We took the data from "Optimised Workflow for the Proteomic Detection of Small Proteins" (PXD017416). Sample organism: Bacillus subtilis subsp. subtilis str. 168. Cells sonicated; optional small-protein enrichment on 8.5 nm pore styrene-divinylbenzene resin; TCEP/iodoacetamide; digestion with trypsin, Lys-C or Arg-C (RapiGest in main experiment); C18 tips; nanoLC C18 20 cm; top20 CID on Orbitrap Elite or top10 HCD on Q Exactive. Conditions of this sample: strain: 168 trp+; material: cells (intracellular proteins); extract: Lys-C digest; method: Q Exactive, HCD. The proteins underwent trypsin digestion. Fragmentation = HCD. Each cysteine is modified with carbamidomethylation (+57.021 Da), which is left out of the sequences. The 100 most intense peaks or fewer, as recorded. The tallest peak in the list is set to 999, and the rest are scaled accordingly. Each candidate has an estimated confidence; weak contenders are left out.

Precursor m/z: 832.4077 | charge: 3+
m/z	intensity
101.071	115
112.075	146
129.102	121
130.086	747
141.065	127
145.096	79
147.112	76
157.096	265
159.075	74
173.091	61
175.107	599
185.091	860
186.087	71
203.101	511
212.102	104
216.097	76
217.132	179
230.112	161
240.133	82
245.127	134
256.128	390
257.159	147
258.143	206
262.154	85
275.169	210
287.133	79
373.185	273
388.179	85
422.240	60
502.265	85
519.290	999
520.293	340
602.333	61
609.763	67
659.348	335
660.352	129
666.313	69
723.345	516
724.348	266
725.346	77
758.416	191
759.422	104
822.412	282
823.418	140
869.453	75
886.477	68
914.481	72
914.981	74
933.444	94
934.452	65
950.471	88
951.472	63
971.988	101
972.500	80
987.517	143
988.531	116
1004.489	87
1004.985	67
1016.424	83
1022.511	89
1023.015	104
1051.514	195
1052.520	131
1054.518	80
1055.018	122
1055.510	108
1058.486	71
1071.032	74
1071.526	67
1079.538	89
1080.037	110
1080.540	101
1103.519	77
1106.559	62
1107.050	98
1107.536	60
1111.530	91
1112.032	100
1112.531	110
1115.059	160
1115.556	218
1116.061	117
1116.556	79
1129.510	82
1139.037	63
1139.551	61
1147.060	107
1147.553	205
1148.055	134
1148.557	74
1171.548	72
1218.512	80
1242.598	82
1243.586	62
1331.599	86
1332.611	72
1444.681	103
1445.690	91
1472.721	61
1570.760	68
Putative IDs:
- TTANTDEEARELLTQVGM(+15.99)PFQK	99%
PTMs: oxidation on M18
Elemental formula: C105H171N29O39S
Monoisotopic mass: 2494.2010 Da
Matched intensity: 84%
Cleavages seen: 13 of 21
Protein match: Large ribosomal subunit protein uL5 (rplE, P12877)
Location: 158-179
Measured neutral mass: 2494.201 Da
Order not shown by the fragments: T5-E11, G17-M18
Labelled peaks:
imm. Q 101.07
y1-18 129.10
y1-17 130.09
internal-TA-28 145.10
y1 147.11
internal-VG 157.10
internal-TA 173.09
a2 175.11
b2-18 185.09
internal-AN 186.09
b2 203.10
internal-TQ-18 212.10
internal-NT 216.10
internal-PF-28 217.13
internal-TQ 230.11
internal-PF 245.13
b3-18 256.13
y2-18 257.16
y2-17 258.14
y2 275.17
internal-TAN 287.13
internal-PFQ 373.19
b4 388.18
y3 422.24
y4-17 502.27
y4 519.29
y4 iso1 520.29
b11^2+ 609.76
y6-64 659.35
y6-64 iso1 660.35
b12^2+ 666.31
y6 723.35
y6 iso1 724.35
y6 iso2 725.35
y7-64 758.42
y7-64 iso1 759.42
y7 822.41
y7 iso1 823.42
y8-64 886.48
y8-17 933.44
y8-17 iso1 934.45
y8 950.47
y8 iso1 951.47
y9-64 987.52
y18-64^2+ 1022.51
y18-64^2+ iso1 1023.02
y9 1051.51
y9 iso1 1052.52
y18^2+ 1054.52
y18^2+ iso1 1055.02
y18^2+ iso2 1055.51
y19-64^2+ 1079.54
y19-64^2+ iso1 1080.04
y19-64^2+ iso2 1080.54
y19^2+ 1111.53
y19^2+ iso1 1112.03
y19^2+ iso2 1112.53
y20-64^2+ 1115.06
y20-64^2+ iso1 1115.56
y20-64^2+ iso2 1116.06
y20-64^2+ iso3 1116.56
y20^2+ 1147.06
y20^2+ iso1 1147.55
y20^2+ iso2 1148.06
y20^2+ iso3 1148.56
b11 1218.51
b12 1331.60
b12 iso1 1332.61
b13 1444.68
b13 iso1 1445.69